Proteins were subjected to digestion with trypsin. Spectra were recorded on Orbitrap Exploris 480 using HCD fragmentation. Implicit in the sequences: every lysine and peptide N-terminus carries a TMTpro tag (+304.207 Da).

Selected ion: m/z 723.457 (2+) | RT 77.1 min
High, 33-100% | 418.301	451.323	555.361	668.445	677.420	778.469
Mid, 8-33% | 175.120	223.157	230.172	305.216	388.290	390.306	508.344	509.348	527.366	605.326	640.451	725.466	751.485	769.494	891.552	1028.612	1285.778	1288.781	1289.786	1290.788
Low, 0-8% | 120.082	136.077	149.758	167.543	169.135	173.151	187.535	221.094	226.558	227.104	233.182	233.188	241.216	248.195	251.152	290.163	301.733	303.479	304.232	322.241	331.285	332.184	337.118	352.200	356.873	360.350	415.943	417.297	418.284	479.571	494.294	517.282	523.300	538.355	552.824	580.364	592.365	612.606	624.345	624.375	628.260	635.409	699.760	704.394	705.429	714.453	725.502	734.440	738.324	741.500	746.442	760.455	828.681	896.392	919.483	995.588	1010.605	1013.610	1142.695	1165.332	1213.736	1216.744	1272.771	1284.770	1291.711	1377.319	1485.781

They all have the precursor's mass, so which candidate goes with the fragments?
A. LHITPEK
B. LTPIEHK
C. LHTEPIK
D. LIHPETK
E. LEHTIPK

Pick A, LHITPEK. b and y ions with a match: 11 for A, 4 for B, 6 for C, 6 for D and 4 for E.

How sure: 99%
Assigned peaks: 677.420 = y3; 555.361 = b2; 418.301 = b1; 778.469 = y4; 668.445 = b3; 451.323 = y1; 769.494 = b4; 305.216 = whole tag; 390.306 = a1; 527.366 = a2; 640.451 = a3; 891.552 = y5; 1028.612 = y6; 751.485 = b4-H2O; 223.157 = int(HI-CO); 251.152 = int(HI); 580.364 = y2; 995.588 = b6; 714.453 = parent-H2O++; 760.455 = y4-H2O; 741.500 = a4; 352.200 = int(HIT); 1010.605 = y6-H2O; 227.104 = int(PE)